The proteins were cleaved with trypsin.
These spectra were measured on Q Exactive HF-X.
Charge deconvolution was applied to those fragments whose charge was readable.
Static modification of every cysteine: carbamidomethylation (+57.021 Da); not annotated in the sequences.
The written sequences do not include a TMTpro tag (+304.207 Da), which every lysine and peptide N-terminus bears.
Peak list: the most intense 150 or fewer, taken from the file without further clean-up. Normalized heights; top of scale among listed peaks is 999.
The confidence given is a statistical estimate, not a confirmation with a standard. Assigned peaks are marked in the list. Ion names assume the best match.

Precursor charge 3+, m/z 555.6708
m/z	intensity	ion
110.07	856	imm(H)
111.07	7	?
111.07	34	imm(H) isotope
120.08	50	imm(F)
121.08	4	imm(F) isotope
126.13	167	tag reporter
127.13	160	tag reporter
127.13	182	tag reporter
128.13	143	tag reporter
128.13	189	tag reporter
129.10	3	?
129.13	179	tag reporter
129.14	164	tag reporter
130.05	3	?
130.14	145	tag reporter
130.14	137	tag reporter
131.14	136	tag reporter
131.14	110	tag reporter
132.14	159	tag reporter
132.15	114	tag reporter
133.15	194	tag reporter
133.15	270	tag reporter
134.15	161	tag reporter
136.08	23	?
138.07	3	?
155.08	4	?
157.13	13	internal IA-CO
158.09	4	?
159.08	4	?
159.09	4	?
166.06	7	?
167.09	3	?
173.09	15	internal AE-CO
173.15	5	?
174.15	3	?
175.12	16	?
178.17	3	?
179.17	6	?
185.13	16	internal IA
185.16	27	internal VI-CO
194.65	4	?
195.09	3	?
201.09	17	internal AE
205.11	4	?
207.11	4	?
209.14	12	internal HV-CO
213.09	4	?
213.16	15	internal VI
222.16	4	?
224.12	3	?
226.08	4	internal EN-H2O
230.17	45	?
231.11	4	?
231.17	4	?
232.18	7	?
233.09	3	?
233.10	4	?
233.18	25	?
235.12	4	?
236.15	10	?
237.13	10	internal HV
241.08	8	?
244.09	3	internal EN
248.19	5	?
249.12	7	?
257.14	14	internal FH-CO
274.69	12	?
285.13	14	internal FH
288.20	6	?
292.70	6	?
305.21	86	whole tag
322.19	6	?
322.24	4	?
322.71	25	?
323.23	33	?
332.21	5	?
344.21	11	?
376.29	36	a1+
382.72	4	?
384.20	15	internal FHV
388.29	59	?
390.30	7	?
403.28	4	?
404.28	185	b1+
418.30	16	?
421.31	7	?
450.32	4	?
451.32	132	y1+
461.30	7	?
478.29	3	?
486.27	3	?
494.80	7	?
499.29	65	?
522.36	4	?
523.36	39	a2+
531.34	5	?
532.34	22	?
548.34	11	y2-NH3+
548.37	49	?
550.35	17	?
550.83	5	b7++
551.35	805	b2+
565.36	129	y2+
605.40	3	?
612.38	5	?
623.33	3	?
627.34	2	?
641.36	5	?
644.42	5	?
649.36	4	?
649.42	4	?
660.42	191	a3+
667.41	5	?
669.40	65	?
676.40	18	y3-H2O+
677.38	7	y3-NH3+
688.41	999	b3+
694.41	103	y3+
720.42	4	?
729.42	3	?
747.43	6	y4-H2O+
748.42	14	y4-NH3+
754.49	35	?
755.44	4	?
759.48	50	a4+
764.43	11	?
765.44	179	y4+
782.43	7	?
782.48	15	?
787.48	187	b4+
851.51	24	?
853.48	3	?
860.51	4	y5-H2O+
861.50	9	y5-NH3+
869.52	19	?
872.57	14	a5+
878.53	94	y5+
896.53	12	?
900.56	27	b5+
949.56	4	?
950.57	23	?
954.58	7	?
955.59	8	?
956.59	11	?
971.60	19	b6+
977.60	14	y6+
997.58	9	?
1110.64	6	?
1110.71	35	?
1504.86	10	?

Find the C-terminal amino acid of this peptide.
K, lysine.

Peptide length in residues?
9 residues long.

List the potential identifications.
1. VFHVIAENK	0.99